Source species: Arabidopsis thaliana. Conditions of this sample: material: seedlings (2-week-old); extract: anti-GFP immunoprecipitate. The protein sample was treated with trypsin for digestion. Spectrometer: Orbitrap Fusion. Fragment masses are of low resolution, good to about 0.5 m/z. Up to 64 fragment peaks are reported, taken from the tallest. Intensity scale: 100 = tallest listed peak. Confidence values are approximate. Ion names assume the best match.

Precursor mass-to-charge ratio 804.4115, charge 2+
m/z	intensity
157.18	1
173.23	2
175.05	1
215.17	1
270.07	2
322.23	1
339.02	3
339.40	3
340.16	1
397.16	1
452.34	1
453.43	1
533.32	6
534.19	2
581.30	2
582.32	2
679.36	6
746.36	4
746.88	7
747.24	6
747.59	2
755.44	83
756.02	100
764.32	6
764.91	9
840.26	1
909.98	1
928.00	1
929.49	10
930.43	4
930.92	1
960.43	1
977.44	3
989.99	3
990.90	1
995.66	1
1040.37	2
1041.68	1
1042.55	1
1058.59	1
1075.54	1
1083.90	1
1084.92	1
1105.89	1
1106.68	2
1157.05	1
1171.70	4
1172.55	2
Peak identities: 339.40 = b3-H3PO4, 452.34 = b4-H3PO4, 581.30 = b5-H3PO4, 679.36 = b5, 755.44 = parent-H3PO4²⁺, 929.49 = y9, 930.43 = y9+i, 977.44 = b9-H3PO4, 1075.54 = b9, 1171.70 = y11, 1172.55 = y11+i
Peptide: RLS[+79.9663]LEPAIDSITGR
P(correct): 98%
Chemical formula: C65H115N20O25P
Bonds covered: 3 of 13
Neutral mass: 1606.808 Da